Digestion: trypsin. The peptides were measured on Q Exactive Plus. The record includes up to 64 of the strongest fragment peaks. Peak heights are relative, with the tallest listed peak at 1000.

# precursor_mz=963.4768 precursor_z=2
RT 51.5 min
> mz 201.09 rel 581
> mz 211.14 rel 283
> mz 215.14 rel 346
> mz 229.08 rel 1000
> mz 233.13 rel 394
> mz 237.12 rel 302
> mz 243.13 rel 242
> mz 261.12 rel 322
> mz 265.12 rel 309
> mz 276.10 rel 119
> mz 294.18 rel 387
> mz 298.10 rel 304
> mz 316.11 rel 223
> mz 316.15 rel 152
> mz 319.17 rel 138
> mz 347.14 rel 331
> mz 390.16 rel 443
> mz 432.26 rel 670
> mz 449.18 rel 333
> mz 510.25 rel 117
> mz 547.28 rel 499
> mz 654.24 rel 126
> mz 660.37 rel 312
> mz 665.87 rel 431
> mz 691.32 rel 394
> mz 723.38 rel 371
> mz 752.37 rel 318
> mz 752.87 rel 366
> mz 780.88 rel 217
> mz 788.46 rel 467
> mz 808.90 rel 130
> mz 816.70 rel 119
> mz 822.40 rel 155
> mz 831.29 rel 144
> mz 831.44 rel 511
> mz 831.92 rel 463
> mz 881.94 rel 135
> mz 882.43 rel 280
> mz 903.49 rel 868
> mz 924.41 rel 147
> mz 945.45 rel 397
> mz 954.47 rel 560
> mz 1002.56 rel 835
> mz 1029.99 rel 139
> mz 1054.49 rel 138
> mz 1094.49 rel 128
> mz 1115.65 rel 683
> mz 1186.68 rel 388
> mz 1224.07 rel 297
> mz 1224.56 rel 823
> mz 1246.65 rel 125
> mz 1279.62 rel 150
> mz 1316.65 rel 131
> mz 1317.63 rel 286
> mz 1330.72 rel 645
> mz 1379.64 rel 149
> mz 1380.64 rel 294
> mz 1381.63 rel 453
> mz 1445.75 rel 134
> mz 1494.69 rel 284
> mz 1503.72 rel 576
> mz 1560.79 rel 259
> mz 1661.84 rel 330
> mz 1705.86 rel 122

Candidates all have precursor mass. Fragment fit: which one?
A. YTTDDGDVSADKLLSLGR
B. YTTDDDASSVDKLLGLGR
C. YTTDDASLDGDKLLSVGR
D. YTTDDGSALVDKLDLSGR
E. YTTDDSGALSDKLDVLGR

Option D.

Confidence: 0.99
Labelled peaks: a2 (237.12) | b2 (265.12) | internal DLS (316.15) | y3 (319.17) | y4 (432.26) | y5 (547.28) | y6 (660.37) | y13^2+ (665.87) | y14^2+ (723.38) | y15^2+ (780.88) | y7 (788.46) | y16-H2O^2+ (822.40) | y17^2+ (881.94) | y17^2+ isotope (882.43) | y8 (903.49) | precursor-H2O^2+ (954.47) | y9 (1002.56) | y10 (1115.65) | y11 (1186.68) | y13 (1330.72) | b13 (1379.64) | y14 (1445.75) | b14 (1494.69) | y15 (1560.79) | y16 (1661.84)